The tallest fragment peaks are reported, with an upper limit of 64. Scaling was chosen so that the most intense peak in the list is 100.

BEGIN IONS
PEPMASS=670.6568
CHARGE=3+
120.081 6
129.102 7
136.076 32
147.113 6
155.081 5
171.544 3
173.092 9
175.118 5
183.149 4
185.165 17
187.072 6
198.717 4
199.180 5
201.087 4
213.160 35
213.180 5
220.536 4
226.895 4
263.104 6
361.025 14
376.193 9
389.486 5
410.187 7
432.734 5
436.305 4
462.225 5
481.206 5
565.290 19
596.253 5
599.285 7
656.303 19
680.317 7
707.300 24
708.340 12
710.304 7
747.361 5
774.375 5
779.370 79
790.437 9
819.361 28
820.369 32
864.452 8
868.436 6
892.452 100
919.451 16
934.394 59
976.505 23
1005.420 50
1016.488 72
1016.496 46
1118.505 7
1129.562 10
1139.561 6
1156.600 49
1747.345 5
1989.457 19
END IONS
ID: VDEHGGIALIADYGHEGEK
Reliability: near certain
Modified residues: none
Molecular formula: C87H132N24O31
Calculated mass: 2008.9490 Da
Explained intensity: 45%
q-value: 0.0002
Protein match: Protein arginine methyltransferase NDUFAF7 (LOC113500135, A0A7E5W7M2)
Location: 291-309
Protein's organism: Trichoplusia ni
Residues whose order the peaks leave open: V1-H4, G5-I7, E16-E18
Assigned peaks: 129.102 [y1-H2O]; 136.076 [immonium Y]; 147.113 [y1]; 187.072 [int. AD]; 410.187 [y7²⁺]; 462.225 [y4]; 481.206 [b4]; 599.285 [y5]; 656.303 [y6]; 708.340 [b7]; 779.370 [b8]; 819.361 [y7]; 892.452 [b9]; 934.394 [y8]; 1005.420 [y9]; 1118.505 [y10]

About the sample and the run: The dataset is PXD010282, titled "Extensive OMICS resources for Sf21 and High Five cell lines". Organisms in this study: Spodoptera frugiperda and Trichoplusia ni. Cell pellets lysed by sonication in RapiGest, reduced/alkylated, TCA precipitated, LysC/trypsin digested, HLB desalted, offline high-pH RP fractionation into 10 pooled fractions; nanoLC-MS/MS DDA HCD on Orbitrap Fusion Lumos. Conditions of this sample: strain: High Five; material: cells; extract: tryptic peptides, high pH reversed-phase prefractionated; method: MaxQuant Andromeda peak list, HCD FTMS. Proteolytic enzyme: trypsin. The peak lists were processed by MaxQuant, which moves fragments of known charge to their 1+ m/z.